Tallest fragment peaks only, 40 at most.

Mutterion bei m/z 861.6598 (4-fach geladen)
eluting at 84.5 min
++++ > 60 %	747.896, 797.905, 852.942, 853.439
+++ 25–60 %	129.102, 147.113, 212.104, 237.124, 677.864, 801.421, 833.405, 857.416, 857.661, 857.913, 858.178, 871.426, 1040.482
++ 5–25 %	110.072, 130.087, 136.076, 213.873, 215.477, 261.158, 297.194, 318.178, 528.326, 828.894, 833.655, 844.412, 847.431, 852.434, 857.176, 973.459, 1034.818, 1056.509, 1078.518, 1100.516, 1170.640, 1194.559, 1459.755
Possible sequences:
  GGPLSDSYRLIQFHFHWGSSDGQGSEHTVNK (confidence 60%)
  something else (confidence 40%)
Interpreted peaks:
immonium H	110.07
y1-H2O	129.10
y1-NH3	130.09
immonium Y	136.08
y1	147.11
b3	212.10
y2	261.16
y8	871.43
y27³⁺	1040.48
y10	1056.51
b21²⁺	1194.56

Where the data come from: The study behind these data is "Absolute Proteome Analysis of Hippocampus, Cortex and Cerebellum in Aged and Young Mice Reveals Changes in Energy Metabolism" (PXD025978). The sample derives from Mus musculus. The sample: strain: C57BL/10J; extract: SDS lysate, MED FASP LysC and trypsin digest. Peptides were generated by digestion with trypsin. Instrument: Q Exactive HF; fragmentation: HCD.